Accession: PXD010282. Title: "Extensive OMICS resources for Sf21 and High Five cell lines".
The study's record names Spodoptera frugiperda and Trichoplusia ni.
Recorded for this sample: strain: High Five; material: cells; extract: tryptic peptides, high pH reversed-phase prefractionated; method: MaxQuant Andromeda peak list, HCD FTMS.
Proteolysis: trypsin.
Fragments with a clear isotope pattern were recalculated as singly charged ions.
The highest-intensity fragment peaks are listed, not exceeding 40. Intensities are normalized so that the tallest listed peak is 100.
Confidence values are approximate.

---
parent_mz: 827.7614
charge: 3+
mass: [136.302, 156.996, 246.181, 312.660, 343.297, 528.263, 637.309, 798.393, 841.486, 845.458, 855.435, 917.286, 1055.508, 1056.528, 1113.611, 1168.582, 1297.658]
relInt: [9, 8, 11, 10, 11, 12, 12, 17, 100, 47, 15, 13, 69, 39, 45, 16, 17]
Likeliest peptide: RLEAAEQGAELEAGTNPTLQQVR
Confidence: 90%
Other contenders: none close
Formula: C103H173N33O38
Calculated monoisotopic mass: 2480.2619 Da
Matched intensity: 61%
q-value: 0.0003
From protein: Actin-associated protein FAM107A (LOC113502409, A0A7E5WGF1)
Organism: Trichoplusia ni
Assigned peaks: 841.486: y_7; 1113.611: y_10 +GTN; 855.435: b_8; 1055.508: b_10 +AE; 528.263: b_10(2+); 1168.582: b_11 +L; 1297.658: b_12 +E